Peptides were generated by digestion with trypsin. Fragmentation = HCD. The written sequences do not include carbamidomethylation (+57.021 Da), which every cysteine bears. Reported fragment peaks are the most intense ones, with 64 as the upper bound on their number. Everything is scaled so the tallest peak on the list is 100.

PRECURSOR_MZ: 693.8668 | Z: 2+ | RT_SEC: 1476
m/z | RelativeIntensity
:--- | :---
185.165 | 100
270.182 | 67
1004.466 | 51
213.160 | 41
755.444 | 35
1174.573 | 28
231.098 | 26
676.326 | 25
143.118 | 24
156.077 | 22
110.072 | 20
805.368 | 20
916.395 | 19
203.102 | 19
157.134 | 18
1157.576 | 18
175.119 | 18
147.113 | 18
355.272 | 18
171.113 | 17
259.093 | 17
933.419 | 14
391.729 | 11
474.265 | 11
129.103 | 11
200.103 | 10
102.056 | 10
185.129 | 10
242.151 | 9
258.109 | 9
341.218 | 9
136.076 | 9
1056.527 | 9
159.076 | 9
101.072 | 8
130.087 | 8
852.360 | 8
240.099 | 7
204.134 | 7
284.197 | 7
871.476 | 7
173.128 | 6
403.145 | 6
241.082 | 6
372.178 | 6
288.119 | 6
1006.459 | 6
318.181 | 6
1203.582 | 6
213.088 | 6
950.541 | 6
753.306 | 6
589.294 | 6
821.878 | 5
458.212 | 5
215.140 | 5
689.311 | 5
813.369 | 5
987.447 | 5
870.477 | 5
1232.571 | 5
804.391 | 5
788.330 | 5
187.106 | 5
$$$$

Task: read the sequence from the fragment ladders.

At charge 2+, a precursor m/z of 693.8668 gives a neutral mass of 1385.719 Da.

The y ions, taken from the C-terminus, build up from water plus a proton (19.018):
y1 147.113: +128.095 = K
y ion 474.265: +327.152 = a gap, not read here
y ion 589.294: +115.029 = D
y ion 676.326: +87.032 = S
y ion 805.368: +129.042 = E
y ion 933.419: +128.051 = Q
y ion 1004.466: +71.047 = A
y ion 1174.573: +170.107 = a gap (could be A + V, or G + L/I, in either order)
Last y ion to whole peptide (MH+): 212.15 = a gap (could be L/I + V, in either order)

b series, N-terminal end first, starting from the mass of a proton (1.007):
b2 213.160: +212.153 = a gap (could be L/I + V, in either order)
b3 270.182: +57.022 = G

The complement of y 1004.466 lies 113.09 from b 270.182: L/I

Putting the steps together: <212.153>GLAQESD<327.152>K. This is not a full sequence. L stands for leucine or isoleucine, which have the same mass.

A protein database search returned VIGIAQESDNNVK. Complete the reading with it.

212.153 Da is VI, whose residues add up to 212.152.
327.152 Da is NNV, whose residues add up to 327.154.
Its calculated mass is 1385.715 Da, and the precursor gives 1385.719.

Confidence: firm, 99%
Peak labels: 101.07 Imm-Q, 102.06 Imm-E, 129.10 y1-18, 130.09 y1-17, 143.12 internal IG-28, 147.11 y1, 157.13 internal IA-28, 171.11 internal IG, 185.13 internal IA, 185.17 a2, 200.10 internal AQ, 213.16 b2, 240.10 internal QE-18, 242.15 internal GIA, 258.11 internal QE, 270.18 b3, 284.20 internal IGI, 458.21 y8-18(2+), 474.27 y4, 589.29 y5, 676.33 y6, 805.37 y7, 916.40 y8-17, 933.42 y8, 987.45 y9-17, 1004.47 y9, 1174.57 y11